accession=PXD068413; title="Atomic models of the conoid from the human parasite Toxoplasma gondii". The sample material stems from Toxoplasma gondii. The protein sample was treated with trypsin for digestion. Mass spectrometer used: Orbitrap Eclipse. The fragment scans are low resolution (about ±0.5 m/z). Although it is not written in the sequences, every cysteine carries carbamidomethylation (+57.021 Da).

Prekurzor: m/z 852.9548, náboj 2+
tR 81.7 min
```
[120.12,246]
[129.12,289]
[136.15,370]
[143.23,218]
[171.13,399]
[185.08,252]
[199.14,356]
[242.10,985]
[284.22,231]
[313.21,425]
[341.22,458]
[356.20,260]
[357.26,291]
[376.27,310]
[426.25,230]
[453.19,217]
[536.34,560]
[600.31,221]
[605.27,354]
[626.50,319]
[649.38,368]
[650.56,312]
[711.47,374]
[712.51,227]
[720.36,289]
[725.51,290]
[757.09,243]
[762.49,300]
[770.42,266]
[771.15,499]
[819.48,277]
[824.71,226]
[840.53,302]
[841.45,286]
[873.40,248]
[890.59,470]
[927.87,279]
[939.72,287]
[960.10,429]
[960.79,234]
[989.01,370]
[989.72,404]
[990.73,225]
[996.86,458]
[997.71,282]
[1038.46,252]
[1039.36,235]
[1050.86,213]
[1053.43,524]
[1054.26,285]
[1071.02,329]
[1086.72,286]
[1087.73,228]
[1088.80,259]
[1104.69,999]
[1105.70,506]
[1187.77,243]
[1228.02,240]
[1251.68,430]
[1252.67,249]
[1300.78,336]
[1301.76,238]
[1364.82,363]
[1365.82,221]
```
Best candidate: GLAVIM[Oxidation]DVQLLCTQK
Confidence: 99%
Elemental formula: C73H129N19O23S2
Precursor mass error: +0.0 ppm
Matched intensity: 40%
Bond coverage: 12 of 14
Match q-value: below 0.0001
Protein match: Uncharacterized protein (TGME49_233890, S8GJS5)
Order taken from the database: T13-K15
Peak annotations:
```
[120.12,246] = n/a
[129.12,289] = n/a
[136.15,370] = n/a
[143.23,218] = a2+
[171.13,399] = b2+
[185.08,252] = n/a
[199.14,356] = n/a
[242.10,985] = b3+
[284.22,231] = n/a
[313.21,425] = n/a
[341.22,458] = b4+
[356.20,260] = n/a
[357.26,291] = n/a
[376.27,310] = y3+
[426.25,230] = n/a
[453.19,217] = n/a
[536.34,560] = y4+
[600.31,221] = n/a
[605.27,354] = n/a
[626.50,319] = y10++
[649.38,368] = y5+
[650.56,312] = n/a
[711.47,374] = n/a
[712.51,227] = n/a
[720.36,289] = n/a
[725.51,290] = n/a
[757.09,243] = n/a
[762.49,300] = y6+
[770.42,266] = n/a
[771.15,499] = n/a
[819.48,277] = n/a
[824.71,226] = y14++
[840.53,302] = n/a
[841.45,286] = n/a
[873.40,248] = n/a
[890.59,470] = y7+
[927.87,279] = n/a
[939.72,287] = n/a
[960.10,429] = n/a
[960.79,234] = n/a
[989.01,370] = n/a
[989.72,404] = y8+
[990.73,225] = y8+ 13C
[996.86,458] = n/a
[997.71,282] = n/a
[1038.46,252] = n/a
[1039.36,235] = n/a
[1050.86,213] = n/a
[1053.43,524] = n/a
[1054.26,285] = n/a
[1071.02,329] = n/a
[1086.72,286] = y9-H2O+
[1087.73,228] = y9-H2O+ 13C
[1088.80,259] = n/a
[1104.69,999] = y9+
[1105.70,506] = y9+ 13C
[1187.77,243] = n/a
[1228.02,240] = n/a
[1251.68,430] = y10+
[1252.67,249] = y10+ 13C
[1300.78,336] = n/a
[1301.76,238] = n/a
[1364.82,363] = y11+
[1365.82,221] = y11+ 13C
```